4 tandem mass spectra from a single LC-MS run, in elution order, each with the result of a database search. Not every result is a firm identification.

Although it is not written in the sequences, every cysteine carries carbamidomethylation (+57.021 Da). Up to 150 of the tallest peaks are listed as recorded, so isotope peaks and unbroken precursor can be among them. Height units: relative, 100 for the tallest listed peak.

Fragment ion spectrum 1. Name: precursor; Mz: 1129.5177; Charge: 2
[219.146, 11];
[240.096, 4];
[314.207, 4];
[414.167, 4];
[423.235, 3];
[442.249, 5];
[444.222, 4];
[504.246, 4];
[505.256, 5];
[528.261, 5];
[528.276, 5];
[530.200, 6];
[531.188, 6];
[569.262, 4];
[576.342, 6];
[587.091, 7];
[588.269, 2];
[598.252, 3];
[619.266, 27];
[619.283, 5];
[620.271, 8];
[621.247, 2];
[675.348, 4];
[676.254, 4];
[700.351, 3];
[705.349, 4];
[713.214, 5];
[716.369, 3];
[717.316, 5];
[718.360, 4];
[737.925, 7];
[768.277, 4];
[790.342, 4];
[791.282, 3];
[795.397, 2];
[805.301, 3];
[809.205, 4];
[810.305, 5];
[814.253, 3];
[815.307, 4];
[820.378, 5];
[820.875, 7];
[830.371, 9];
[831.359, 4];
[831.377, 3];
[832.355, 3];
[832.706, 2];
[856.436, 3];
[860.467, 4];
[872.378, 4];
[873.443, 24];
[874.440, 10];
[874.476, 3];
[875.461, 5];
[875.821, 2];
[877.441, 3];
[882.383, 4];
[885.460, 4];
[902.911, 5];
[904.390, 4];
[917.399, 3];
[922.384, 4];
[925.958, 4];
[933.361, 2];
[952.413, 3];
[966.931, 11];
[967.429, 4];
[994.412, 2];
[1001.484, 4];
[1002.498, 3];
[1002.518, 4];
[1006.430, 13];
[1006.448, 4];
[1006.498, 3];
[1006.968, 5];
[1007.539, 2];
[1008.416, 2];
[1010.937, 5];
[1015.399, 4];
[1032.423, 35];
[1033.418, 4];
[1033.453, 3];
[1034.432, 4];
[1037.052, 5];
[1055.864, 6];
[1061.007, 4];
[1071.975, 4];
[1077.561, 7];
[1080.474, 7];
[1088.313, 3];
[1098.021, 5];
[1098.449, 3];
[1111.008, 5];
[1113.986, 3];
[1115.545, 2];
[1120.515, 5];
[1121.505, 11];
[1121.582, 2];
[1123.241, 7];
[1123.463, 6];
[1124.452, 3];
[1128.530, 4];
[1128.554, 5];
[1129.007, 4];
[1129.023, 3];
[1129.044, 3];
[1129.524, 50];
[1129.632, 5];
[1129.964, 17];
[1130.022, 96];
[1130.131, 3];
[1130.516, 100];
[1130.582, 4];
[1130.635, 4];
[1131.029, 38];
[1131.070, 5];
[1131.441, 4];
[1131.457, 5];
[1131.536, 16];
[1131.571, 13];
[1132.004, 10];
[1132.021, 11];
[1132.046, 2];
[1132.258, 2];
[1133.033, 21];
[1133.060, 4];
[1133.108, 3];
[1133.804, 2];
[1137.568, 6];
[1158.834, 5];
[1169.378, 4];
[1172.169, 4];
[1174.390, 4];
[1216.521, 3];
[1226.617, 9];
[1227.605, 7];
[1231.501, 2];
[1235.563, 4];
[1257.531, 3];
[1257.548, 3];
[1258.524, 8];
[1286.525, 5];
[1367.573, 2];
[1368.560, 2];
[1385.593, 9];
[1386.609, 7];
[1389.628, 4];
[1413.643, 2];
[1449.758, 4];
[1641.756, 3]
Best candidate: VFQEDPNSDPQQPTFSLTAH
Confidence: highly likely, 90%
Lower-ranked matches: none close
Bond coverage: 10 of 19
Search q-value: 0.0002
Source protein: Probable cytosolic iron-sulfur protein assembly protein CIAO1 (CIAO1, O76071)
Residues: 278-297
Stretches of unproven order: V1-F2, Q3-E4, P6-N7, P10-Q11, P13-T14, S16-H20
Ion assignments: [(528.276, "y5"), (675.348, "y6"), (873.443, "y8"), (1001.484, "y9"), (1226.617, "y11"), (820.378, "y15++"), (1006.448, "y18++"), (504.246, "b4"), (619.266, "b5"), (830.371, "b7"), (917.399, "b8"), (1032.423, "b9"), (1257.548, "b11"), (1385.593, "b12"), (423.235, "y4-H2O"), (1015.399, "b9-NH3"), (1367.573, "b12-H2O"), (1368.560, "b12-NH3"), (219.146, "a2"), (1120.515, "precursor-H2O++"), (1129.524, "precursor++"), (620.271, "b5 iso1"), (820.875, "y15++ iso1"), (831.377, "b7 iso1"), (874.440, "y8 iso1"), (1033.418, "b9 iso1"), (1130.022, "precursor++ iso1"), (1130.516, "precursor++ iso2")]

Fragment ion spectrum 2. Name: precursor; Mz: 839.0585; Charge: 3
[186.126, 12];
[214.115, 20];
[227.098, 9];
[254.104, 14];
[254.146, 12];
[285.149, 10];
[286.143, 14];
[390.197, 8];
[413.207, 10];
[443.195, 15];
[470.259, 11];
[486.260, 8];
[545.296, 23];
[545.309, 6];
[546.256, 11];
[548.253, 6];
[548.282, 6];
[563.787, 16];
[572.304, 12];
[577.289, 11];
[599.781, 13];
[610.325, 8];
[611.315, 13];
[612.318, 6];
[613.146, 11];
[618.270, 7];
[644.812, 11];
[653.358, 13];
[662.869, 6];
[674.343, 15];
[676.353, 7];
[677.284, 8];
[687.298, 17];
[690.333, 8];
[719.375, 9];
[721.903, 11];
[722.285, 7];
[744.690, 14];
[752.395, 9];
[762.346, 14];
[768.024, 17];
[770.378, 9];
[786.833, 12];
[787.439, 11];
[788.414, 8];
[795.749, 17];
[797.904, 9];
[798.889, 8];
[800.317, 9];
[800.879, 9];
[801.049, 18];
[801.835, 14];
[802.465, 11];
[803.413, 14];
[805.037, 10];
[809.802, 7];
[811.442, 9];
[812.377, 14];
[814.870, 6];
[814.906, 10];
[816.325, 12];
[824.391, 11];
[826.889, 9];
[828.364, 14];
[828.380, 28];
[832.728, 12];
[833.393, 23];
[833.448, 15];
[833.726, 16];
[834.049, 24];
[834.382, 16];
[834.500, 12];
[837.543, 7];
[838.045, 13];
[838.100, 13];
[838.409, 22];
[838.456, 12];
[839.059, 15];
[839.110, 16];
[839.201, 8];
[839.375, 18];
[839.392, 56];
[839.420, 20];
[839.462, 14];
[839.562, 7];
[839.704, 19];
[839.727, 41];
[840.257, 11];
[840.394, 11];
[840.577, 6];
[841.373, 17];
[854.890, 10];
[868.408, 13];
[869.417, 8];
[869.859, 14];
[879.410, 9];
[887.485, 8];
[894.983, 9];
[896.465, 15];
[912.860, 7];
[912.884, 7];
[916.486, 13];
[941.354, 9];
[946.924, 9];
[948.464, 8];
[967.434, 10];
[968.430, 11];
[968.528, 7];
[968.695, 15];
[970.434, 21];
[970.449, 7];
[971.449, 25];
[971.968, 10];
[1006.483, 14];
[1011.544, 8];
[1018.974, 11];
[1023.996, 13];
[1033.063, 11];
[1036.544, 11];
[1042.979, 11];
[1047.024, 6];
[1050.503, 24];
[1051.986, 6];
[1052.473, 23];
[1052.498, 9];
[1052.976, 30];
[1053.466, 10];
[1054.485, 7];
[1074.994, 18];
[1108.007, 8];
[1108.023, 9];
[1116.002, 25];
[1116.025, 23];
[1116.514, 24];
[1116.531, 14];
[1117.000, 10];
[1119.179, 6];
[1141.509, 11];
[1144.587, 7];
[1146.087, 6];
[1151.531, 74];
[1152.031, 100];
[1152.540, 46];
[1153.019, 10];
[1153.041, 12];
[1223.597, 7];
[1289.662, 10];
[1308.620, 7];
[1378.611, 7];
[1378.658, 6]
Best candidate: NVAQYNAN[Deamidated]HPDFPMQIEQLER
Confidence: less likely, 25%
Lower-ranked matches: NVAQYN[Deamidated]ANHPDFPMQIEQLER (less likely, 15%); something unlisted (about even, 60%)
Same sequence; the site is what is uncertain.
Ion assignments (best match): [(545.296, "y4"), (674.343, "y5"), (787.439, "y6"), (572.304, "y9++"), (970.434, "y16++"), (1051.986, "y17++"), (1116.002, "y18++"), (1151.531, "y19++"), (214.115, "b2"), (285.149, "b3"), (413.207, "b4"), (690.333, "b6"), (286.143, "y2-H2O"), (563.787, "y9-NH3++"), (1042.979, "y17-H2O++"), (912.884, "b16-NH3++"), (186.126, "a2"), (833.393, "precursor-NH3+++"), (839.059, "precursor+++"), (833.726, "precursor-NH3+++ iso1"), (1152.031, "y19++ iso1"), (1152.540, "y19++ iso2"), (1153.041, "y19++ iso3")]

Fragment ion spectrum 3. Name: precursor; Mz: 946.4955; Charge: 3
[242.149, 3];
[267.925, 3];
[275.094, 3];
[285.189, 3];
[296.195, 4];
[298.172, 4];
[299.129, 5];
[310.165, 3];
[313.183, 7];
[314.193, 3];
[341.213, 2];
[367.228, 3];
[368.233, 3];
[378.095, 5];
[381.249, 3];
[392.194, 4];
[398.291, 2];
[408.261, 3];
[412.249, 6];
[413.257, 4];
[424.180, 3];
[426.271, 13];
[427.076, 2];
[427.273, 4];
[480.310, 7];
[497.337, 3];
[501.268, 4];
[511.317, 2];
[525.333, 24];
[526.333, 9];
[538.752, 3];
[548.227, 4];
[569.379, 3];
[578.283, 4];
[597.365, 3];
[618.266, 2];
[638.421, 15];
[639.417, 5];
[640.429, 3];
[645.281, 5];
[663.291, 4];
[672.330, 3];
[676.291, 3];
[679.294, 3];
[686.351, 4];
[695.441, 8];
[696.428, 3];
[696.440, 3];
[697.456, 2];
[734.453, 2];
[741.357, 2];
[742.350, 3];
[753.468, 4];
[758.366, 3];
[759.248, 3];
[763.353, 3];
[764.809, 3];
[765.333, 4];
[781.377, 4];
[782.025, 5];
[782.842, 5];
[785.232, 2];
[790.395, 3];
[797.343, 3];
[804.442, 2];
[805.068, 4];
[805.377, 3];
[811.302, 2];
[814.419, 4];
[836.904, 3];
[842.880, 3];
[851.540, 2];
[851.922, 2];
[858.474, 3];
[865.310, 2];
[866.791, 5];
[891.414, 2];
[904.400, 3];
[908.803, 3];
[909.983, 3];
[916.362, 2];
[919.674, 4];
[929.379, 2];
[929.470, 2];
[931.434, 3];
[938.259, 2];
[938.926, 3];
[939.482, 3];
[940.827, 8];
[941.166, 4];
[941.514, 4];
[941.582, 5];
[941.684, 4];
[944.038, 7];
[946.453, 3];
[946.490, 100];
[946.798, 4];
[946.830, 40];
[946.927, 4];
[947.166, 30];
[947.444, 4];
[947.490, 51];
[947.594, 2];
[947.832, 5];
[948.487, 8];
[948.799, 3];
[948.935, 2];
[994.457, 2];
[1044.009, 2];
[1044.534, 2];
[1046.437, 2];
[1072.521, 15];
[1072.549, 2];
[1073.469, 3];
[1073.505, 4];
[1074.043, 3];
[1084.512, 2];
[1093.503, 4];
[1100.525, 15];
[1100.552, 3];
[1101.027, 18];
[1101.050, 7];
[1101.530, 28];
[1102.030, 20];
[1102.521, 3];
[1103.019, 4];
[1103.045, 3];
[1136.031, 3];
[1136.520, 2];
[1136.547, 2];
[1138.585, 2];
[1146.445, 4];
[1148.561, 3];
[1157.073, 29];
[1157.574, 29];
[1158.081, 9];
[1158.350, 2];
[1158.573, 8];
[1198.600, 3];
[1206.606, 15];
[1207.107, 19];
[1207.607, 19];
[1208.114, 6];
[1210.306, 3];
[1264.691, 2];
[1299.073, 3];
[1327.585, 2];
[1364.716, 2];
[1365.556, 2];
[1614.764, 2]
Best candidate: IGAALVLGGVDVTGPHLYSIYPHGSTDK
Confidence: highly likely, 90%
Lower-ranked matches: none close
Bond coverage: 11 of 27
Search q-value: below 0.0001
Source protein: Proteasome subunit beta type-7 (PSMB7, Q99436)
Residues: 137-164
Stretches of unproven order: G2-A3, G9-V10, D11-G14, P15-I20, P22-K28
Ion assignments: [(741.357, "y7"), (904.400, "y8"), (1614.764, "y14"), (1100.525, "y21++"), (1157.073, "y22++"), (1206.606, "y23++"), (908.803, "y27+++"), (242.149, "b3"), (313.183, "b4"), (426.271, "b5"), (525.333, "b6"), (638.421, "b7"), (695.441, "b8"), (851.540, "b10"), (1148.561, "y22-NH3++"), (408.261, "b5-H2O"), (734.453, "b9-H2O"), (858.474, "b18-H2O++"), (285.189, "a4"), (940.827, "precursor-NH3+++"), (946.490, "precursor+++"), (427.273, "b5 iso1"), (526.333, "b6 iso1"), (696.440, "b8 iso1"), (941.166, "precursor-NH3+++ iso1"), (946.830, "precursor+++ iso1"), (947.166, "precursor+++ iso2"), (1101.027, "y21++ iso1"), (1101.530, "y21++ iso2"), (1102.030, "y21++ iso3"), (1157.574, "y22++ iso1"), (1158.081, "y22++ iso2"), (1158.573, "y22++ iso3"), (1207.107, "y23++ iso1"), (1207.607, "y23++ iso2"), (1208.114, "y23++ iso3")]

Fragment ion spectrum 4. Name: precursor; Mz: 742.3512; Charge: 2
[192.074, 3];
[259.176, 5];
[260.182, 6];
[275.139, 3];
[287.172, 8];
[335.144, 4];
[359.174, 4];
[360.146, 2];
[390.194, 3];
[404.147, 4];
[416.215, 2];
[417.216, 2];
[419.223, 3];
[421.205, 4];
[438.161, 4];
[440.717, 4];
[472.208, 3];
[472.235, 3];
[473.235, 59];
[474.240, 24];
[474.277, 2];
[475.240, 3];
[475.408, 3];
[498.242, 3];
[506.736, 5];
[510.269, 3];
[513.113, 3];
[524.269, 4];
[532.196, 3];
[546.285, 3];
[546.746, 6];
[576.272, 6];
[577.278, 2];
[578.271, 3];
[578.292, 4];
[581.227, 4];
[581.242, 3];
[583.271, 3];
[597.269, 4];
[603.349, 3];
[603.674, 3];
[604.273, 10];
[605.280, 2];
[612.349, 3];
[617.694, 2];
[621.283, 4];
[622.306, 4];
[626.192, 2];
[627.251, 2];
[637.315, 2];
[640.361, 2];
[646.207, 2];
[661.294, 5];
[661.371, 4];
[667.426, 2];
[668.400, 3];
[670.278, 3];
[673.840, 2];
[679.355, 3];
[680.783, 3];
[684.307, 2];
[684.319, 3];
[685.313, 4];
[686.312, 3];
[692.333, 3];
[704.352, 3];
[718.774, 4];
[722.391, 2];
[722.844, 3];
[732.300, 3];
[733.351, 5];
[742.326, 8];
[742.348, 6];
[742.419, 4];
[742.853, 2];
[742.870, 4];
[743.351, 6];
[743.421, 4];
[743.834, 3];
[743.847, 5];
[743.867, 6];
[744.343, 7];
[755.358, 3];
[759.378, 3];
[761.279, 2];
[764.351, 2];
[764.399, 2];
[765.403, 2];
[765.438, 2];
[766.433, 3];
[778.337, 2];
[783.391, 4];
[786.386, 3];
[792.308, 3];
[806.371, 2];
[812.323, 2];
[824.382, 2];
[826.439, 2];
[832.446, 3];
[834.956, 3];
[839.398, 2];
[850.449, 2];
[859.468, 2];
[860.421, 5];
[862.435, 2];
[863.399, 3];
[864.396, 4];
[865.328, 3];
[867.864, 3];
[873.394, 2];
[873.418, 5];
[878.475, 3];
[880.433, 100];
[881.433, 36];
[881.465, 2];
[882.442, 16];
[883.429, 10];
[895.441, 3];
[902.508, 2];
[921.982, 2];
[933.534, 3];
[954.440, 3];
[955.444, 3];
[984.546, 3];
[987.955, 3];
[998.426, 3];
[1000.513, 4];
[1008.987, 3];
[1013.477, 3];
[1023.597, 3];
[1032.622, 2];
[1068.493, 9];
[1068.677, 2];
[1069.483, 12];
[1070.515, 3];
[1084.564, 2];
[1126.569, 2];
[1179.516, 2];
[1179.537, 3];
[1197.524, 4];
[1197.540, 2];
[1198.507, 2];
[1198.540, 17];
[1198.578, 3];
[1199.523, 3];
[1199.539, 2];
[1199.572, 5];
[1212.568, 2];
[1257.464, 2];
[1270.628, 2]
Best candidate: [Delta:H(2)C(2)]-IFEGMPVTFTCR
Confidence: highly likely, 90%
Lower-ranked matches: none close
Bond coverage: 8 of 11
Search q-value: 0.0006
Source protein: Palladin (PALLD, Q8WX93)
Residues: 1012-1023
Stretches of unproven order: I1-F2, F9-T10, C11-R12
Ion assignments: [(335.144, "y2"), (583.271, "y4"), (684.319, "y5"), (783.391, "y6"), (880.433, "y7"), (440.717, "y7++"), (1068.493, "y9"), (1197.524, "y10"), (287.172, "b2"), (416.215, "b3"), (473.235, "b4"), (604.273, "b5"), (862.435, "y7-H2O"), (863.399, "y7-NH3"), (1179.537, "y10-H2O"), (883.429, "b8-H2O"), (259.176, "a2"), (733.351, "precursor-H2O++"), (742.348, "precursor++"), (546.285, "internal PVTFT"), (474.240, "b4 iso1"), (475.240, "b4 iso2"), (605.280, "b5 iso1"), (742.853, "precursor++ iso1"), (881.433, "y7 iso1"), (882.442, "y7 iso2")]

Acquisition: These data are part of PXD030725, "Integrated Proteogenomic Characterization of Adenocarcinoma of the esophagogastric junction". The material is from Homo sapiens. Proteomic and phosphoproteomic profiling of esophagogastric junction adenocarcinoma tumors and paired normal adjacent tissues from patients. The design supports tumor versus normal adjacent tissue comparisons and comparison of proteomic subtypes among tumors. Sample details: material: esophagogastric junction tissue. Peptides were produced with trypsin as the protease. These spectra were measured on autoflex.